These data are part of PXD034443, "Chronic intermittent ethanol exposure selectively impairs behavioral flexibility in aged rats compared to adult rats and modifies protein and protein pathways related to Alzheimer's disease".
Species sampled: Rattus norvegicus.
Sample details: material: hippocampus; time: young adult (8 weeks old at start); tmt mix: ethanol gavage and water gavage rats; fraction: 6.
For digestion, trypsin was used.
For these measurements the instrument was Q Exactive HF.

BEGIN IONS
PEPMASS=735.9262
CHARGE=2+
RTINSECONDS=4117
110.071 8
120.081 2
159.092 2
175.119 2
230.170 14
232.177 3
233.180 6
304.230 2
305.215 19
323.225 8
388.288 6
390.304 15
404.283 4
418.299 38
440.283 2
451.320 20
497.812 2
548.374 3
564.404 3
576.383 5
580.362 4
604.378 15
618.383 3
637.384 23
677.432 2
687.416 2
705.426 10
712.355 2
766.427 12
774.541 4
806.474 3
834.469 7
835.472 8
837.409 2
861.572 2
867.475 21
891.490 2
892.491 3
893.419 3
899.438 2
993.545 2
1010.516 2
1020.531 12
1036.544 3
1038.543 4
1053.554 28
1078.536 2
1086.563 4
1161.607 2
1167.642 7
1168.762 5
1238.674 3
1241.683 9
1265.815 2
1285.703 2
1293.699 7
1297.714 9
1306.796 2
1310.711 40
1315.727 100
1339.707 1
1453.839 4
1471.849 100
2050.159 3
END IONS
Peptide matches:
1) [TMTpro]-LWTEGEK[TMTpro] 99%
Modifications: a TMTpro tag on the N-terminus and a TMTpro tag on K7 | Precursor error: +0.2 ppm | Matched intensity: 37% | Cleavages seen: 6 of 6 | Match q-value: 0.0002 | Measured neutral mass: 1469.838 Da
Assigned peaks: 451.320 -> y1 | 580.362 -> y2 | 637.384 -> y3 | 766.427 -> y4 | 867.475 -> y5 | 1053.554 -> y6 | 418.299 -> b1 | 604.378 -> b2 | 705.426 -> b3 | 834.469 -> b4 | 891.490 -> b5 | 1020.531 -> b6 | 687.416 -> b3-H2O | 390.304 -> a1 | 576.383 -> a2 | 677.432 -> a3 | 806.474 -> a4 | 159.092 -> imm W | 305.215 -> whole tag